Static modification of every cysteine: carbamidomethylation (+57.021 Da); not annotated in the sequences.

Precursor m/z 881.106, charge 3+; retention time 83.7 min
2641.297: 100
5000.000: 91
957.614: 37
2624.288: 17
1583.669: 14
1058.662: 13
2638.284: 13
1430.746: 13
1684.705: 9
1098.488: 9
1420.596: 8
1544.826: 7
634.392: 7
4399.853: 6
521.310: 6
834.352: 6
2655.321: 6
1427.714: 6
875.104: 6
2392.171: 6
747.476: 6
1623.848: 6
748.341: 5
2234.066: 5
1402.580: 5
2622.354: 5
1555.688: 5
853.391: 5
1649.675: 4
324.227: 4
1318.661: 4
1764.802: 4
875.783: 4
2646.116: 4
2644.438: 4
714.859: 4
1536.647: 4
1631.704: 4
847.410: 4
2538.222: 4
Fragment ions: 324.227 = internal PLL, 521.310 = y4, 634.392 = y5, 747.476 = y6, 834.352 = b15-NH3^2+, 875.104 = precursor-H2O^3+, 957.614 = y8, 1058.662 = y9, 1402.580 = b13-H2O, 1420.596 = b13, 1583.669 = b14, 1684.705 = b15
Top candidate: FHTSNDTTTSVDNYTPLLLFINK (prob. 0.90)
Theoretical neutral mass: 2640.3071 Da
Matched intensity: 26%
Observed mass: 2640.296 Da
Stretches of unproven order: F1-N13, P16-L17, F20-K23

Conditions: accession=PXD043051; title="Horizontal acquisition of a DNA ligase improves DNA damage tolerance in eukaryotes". Sample from Adineta vaga. Recorded for this sample: material: whole animal soluble protein extract. The enzyme used for digestion was trypsin. What were the spectra measured on? timsTOF Pro.